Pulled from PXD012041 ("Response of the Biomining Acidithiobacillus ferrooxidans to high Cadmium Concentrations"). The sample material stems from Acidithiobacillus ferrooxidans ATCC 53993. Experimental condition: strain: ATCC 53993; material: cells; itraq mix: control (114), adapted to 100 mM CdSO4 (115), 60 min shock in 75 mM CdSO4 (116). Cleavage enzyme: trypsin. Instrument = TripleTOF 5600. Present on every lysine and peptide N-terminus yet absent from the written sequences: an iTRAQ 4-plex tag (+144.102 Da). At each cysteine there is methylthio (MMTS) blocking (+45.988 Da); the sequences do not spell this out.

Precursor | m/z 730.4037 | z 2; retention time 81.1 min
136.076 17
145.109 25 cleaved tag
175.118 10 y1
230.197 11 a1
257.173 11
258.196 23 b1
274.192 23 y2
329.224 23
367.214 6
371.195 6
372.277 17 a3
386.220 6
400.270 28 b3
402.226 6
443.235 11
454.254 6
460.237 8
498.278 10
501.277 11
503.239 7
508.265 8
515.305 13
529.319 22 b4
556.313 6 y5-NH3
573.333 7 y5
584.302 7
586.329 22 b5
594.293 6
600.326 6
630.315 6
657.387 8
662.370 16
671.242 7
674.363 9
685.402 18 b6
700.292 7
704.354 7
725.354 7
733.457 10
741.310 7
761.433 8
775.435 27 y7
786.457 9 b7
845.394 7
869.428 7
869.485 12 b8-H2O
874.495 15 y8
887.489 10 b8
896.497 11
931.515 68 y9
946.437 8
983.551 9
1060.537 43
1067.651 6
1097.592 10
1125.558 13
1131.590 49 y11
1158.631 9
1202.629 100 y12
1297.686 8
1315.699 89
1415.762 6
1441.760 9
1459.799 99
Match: IAAEGVTTIGEVR - almost certain
Mods: only the fixed ones; Theoretical neutral mass: 1458.8164 Da; Matched intensity: 46%; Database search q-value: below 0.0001; Protein's organism: Acidithiobacillus ferrooxidans; Residues the ladder does not order: I9-E11